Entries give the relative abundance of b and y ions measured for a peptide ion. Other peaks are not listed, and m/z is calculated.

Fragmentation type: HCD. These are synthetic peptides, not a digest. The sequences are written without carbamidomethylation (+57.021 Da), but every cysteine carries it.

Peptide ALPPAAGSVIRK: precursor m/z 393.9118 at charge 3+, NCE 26
185.128 90 b2
401.251 20 y8^2+
416.298 40 y3
449.777 330 y9^2+
450.271 130 b5
498.303 999 y10^2+
659.420 20 y6
730.457 40 y7
801.494 30 y8
898.547 40 y9

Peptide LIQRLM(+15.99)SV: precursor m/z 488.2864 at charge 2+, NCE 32
118.086 80 y1
205.118 170 y2
227.175 130 b2
256.171 10 b4^2+
312.713 10 b5^2+
352.154 30 y3
355.234 20 b3
431.744 20 y7^2+
511.335 110 b4
621.339 130 y5
624.419 70 b5
749.397 999 y6
771.455 120 b6
858.487 30 b7
862.482 190 y7

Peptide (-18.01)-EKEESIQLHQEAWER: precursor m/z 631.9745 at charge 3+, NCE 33
175.119 420 y1
240.134 769 b2
304.162 80 y2
369.177 390 b3
478.223 609 y7^2+
490.241 290 y3
498.219 150 b4
534.765 190 y8^2+
538.772 40 b9^2+
561.278 400 y4
585.251 90 b5
598.794 150 y9^2+
655.336 200 y10^2+
690.321 559 y5
698.852 430 y11^2+
763.373 260 y12^2+
818.379 999 y6
826.394 100 b7
827.895 270 y13^2+
939.478 60 b8
955.438 799 y7
1068.522 360 y8
1076.537 50 b9
1196.581 200 y9

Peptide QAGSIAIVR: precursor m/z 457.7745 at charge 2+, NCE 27
175.119 100 y1
200.103 100 b2
274.187 150 y2
286.200 40 y5^2+
344.156 10 b4
387.271 210 y3
458.309 999 y4
571.393 270 y5
658.425 80 y6
715.446 579 y7
786.483 150 y8

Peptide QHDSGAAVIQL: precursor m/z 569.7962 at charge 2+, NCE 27
132.102 60 y1
260.160 340 y2
266.125 20 b2
334.143 60 b7^2+
373.245 120 y3
381.152 10 b3
383.678 210 b8^2+
440.220 90 b9^2+
504.249 30 b10^2+
596.242 70 b6
667.279 380 b7
766.348 999 b8
879.432 440 b9
1007.490 50 b10

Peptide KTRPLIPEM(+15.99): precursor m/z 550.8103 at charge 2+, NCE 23
166.053 200 y1
386.251 80 b3
392.149 999 y3
468.287 80 b8^2+
709.472 959 b6
935.567 160 b8
972.518 80 y8

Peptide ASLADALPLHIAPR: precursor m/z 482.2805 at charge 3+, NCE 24
159.076 100 b2
272.160 110 b3
297.180 50 y5^2+
343.198 60 b4
402.248 440 y7^2+
456.293 60 y4
458.225 20 b5
458.790 140 y8^2+
494.309 190 y9^2+
551.822 689 y10^2+
587.341 999 y11^2+
593.352 60 y5
643.883 220 y12^2+
687.399 70 y13^2+
706.436 20 y6
803.489 390 y7
916.573 10 y8

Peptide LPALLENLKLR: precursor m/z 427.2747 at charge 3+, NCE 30
175.119 80 y1
211.144 120 b2
265.195 40 y4^2+
282.181 280 b3
288.203 180 y2
322.216 80 y5^2+
386.737 120 y6^2+
395.265 80 b4
416.298 220 y3
443.279 539 y7^2+
499.821 679 y8^2+
529.382 100 y4
535.340 999 y9^2+
583.866 619 y10^2+
643.425 280 y5
772.468 480 y6
885.552 440 y7
998.636 100 y8
1069.673 80 y9